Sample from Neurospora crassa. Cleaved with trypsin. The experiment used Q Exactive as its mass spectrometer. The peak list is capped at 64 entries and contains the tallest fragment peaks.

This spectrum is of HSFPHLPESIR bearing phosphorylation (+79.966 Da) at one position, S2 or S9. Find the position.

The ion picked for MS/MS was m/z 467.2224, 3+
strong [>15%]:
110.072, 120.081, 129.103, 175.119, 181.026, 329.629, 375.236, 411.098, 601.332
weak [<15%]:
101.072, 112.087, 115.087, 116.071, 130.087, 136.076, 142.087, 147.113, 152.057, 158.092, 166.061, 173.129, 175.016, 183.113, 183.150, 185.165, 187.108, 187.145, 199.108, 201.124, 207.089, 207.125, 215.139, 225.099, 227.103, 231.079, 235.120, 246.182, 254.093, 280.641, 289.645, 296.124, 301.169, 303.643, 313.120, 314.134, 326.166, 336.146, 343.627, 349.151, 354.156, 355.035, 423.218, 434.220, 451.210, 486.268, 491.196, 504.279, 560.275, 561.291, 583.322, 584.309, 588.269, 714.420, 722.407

The modified residue is S2: HS[Phospho]FPHLPESIR. Modification at S2 explains b5++ at 343.627, y3 at 375.236 and y5 at 601.332; modification at S9 does not.

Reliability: 0.99
Marked peaks:
* 110.07 = immonium H
* 112.09 = immonium R-NH3
* 120.08 = immonium F
* 158.09 = y1-NH3
* 173.13 = internal SI-CO
* 175.12 = y1
* 183.11 = internal SI-H2O
* 199.11 = internal PE-CO
* 201.12 = internal SI
* 207.09 = b2-H3PO4
* 207.13 = internal PH-CO
* 227.10 = internal PE
* 235.12 = internal PH
* 296.12 = internal PES-H2O
* 301.17 = y5++
* 314.13 = internal PES
* 343.63 = b5++
* 354.16 = b3-H3PO4
* 375.24 = y3
* 451.21 = b4-H3PO4
* 486.27 = y4-H2O
* 504.28 = y4
* 583.32 = y5-H2O
* 584.31 = y5-NH3
* 588.27 = b5-H3PO4
* 601.33 = y5
* 714.42 = y6